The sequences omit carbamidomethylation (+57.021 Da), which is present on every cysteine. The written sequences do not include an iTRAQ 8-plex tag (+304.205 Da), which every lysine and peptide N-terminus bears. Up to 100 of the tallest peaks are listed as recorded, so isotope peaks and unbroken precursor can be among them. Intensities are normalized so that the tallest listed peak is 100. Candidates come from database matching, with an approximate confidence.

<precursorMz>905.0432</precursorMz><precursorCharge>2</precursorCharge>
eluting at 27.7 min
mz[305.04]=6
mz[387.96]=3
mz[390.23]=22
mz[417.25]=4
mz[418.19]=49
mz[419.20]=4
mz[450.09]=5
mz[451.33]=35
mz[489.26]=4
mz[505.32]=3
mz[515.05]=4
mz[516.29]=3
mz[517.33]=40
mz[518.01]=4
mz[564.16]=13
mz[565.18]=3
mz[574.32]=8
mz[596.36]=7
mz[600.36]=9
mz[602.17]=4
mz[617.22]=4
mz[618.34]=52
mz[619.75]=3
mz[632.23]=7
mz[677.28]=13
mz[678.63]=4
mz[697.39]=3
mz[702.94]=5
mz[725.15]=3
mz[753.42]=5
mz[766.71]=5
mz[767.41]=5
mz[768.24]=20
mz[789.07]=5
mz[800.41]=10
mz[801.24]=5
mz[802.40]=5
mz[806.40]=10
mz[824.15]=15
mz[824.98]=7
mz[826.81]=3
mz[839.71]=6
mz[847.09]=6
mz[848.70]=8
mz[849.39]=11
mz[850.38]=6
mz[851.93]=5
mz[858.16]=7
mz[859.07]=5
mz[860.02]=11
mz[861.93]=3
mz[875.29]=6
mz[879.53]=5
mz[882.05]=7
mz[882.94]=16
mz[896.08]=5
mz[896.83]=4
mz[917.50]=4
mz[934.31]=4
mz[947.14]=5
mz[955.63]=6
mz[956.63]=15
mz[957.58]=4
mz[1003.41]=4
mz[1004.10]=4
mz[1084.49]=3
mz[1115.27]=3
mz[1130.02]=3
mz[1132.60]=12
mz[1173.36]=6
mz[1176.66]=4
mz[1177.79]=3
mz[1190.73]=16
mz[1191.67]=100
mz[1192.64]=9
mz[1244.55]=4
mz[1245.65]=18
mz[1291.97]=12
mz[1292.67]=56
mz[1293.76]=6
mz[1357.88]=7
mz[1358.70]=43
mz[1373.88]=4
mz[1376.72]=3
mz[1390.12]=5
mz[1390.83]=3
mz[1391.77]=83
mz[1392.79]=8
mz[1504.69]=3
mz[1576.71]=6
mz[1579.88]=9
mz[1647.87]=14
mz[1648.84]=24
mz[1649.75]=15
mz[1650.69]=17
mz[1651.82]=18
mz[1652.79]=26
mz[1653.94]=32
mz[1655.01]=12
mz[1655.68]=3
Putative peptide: IVTPCQELLK (confidence 99%)
Elemental formula: C67[13C]14H141N19[15N]2O22S | Calculated mass: 1808.0691 Da | Mass error: +1.5 ppm | Bond coverage: 7 of 9 | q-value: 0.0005 | From protein: Reduced viability upon starvation protein 167 (RVS167, P39743) | Protein positions: 128-137 | Organism: Saccharomyces cerevisiae | Order taken from the database: P4-Q6
Assignments: 390.23 a1, 418.19 b1, 419.20 b1 M+1, 451.33 y1, 489.26 a2, 517.33 b2, 564.16 y2, 565.18 y2 M+1, 596.36 y7²⁺, 600.36 b3-H2O, 618.34 b3, 677.28 y3, 697.39 b4-H2O, 806.40 y4, 896.08 prec-H2O²⁺, 917.50 y5-NH3, 1003.41 b6, 1132.60 b7, 1191.67 y7, 1192.64 y7 M+1, 1245.65 b8, 1292.67 y8, 1293.76 y8 M+1, 1358.70 b9, 1391.77 y9, 1392.79 y9 M+1

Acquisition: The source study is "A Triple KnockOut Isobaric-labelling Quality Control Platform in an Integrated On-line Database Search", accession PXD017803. The biological material was derived from Saccharomyces cerevisiae. Proteolysis: trypsin. Fragmentation method: CID. Fragments were measured at unit resolution, so match them within 0.5 m/z.